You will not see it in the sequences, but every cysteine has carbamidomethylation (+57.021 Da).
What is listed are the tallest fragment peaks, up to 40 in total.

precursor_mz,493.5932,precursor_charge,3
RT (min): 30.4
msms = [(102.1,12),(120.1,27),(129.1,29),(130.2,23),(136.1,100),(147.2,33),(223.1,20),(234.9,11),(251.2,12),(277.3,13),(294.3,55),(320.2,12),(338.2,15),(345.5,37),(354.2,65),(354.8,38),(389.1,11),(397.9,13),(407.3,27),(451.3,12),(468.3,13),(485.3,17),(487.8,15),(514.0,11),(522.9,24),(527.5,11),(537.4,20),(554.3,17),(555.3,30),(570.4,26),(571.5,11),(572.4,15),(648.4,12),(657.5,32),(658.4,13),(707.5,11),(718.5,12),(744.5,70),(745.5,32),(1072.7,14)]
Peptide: KRAESYSSYIFK (99%)
Precursor error: +0.8 ppm | Explained intensity: 62% | Bond coverage: 9 of 11 | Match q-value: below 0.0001 | Order taken from the database: R2-E4
Explained peaks: [(147.2, "y1"), (294.3, "y2"), (407.3, "y3"), (570.4, "y4"), (657.5, "y5"), (744.5, "y6"), (451.3, "y11^3"), (485.3, "b4"), (572.4, "b5"), (1072.7, "b9"), (129.1, "y1-H2O"), (338.2, "b3-H2O"), (468.3, "b4-NH3"), (554.3, "b5-H2O"), (555.3, "b5-NH3"), (487.8, "precursor-H2O^3"), (120.1, "imm. F"), (136.1, "imm. Y"), (571.5, "y4 M+1"), (658.4, "y5 M+1"), (745.5, "y6 M+1")]

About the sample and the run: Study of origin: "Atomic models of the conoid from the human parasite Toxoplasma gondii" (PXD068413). Sample source (organism): Toxoplasma gondii. Cleavage enzyme: trypsin. Instrument of acquisition: Orbitrap Eclipse. Expect fragment mass errors of up to 0.5 m/z.